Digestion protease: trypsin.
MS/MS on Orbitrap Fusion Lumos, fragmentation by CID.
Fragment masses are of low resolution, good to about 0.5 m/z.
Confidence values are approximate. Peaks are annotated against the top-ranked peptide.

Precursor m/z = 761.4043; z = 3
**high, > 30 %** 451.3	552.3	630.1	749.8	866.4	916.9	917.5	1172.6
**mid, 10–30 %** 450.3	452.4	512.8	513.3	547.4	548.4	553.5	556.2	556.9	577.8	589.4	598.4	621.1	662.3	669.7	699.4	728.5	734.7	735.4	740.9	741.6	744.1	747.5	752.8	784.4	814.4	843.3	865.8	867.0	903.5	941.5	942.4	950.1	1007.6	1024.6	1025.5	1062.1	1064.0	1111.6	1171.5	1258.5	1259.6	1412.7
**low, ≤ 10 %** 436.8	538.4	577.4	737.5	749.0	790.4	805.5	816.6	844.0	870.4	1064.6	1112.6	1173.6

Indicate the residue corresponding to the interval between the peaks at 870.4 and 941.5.
Gap: 71.1 | Match: alanine (A) | Residue mass: 71.0

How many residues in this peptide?
Length: 15 residues.

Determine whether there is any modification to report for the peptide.
Yes, the peptide has a TMTpro tag on the N-terminus and a TMTpro tag on K15.

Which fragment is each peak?
451.3 -> y1 +K(+304.21), 552.3 -> y2 +T, 699.4 -> y3 +F, 814.4 -> y4 +D, 1024.6 -> y6 +PL, 1111.6 -> y7 +S, 556.2 -> y7(2+), 1412.7 -> y10 +ATE, 870.4 -> b5, 941.5 -> b6 +A, 1171.5 -> b8 +TE, 1258.5 -> b9 +S, 630.1 -> b9(2+), 866.4 -> b13(2+), 916.9 -> b14(2+) +T, 1007.6 -> y6-NH3, 577.4 -> b8-H2O(2+), 512.8 -> y6(2+) or b7-H2O(2+), 452.4 -> y1 iso1, 553.5 -> y2 iso1, 942.4 -> b6 iso1, 1025.5 -> y6 iso1, 1112.6 -> y7 iso1

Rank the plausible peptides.
  (+304.21)-YSSEVATESPLDFTK(+304.21) | high, 99%

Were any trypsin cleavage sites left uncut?
No missed sites.

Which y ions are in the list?
y1, y2, y3, y4, y6, y7 and y10.